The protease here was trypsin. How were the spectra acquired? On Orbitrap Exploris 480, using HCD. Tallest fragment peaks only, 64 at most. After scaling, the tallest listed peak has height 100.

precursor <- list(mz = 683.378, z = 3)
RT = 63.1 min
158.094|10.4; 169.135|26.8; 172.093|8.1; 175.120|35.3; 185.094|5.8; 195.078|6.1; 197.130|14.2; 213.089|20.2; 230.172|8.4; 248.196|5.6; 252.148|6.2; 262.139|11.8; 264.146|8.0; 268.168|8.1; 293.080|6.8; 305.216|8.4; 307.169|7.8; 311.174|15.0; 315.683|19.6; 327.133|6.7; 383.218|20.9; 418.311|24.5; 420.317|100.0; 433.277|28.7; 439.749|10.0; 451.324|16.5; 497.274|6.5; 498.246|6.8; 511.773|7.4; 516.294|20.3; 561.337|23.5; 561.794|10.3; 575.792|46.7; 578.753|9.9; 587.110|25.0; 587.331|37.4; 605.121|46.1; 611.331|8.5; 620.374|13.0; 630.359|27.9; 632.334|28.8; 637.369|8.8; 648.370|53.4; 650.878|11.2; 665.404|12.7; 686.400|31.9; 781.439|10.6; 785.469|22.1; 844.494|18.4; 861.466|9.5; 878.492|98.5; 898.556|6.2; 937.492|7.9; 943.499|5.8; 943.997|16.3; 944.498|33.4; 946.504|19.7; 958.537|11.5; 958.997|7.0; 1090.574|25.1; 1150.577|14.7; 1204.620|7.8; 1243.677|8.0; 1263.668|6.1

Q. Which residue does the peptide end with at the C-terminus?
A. R (arginine).

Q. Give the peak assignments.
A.
175.12: y1
383.22: y3
498.25: y4
611.33: y5
781.44: y7
878.49: y8
439.75: y8++
1090.57: y10
1204.62: y11
433.28: b1
561.34: b2
648.37: b3
844.49: b5
958.54: b6
937.49: b15++
158.09: y1-NH3
861.47: y8-NH3
630.36: b3-H2O
620.37: a3
268.17: PVA internal
311.17: PVN internal
327.13: NPD internal
305.22: tag ion

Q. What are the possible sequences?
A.
1) [+304.2071]-QQSPVNPDPVALDAHR, probability 0.90

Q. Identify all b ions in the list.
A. b1, b2, b3, b5, b6 and b15.

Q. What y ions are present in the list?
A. y1, y3, y4, y5, y7, y8, y10 and y11.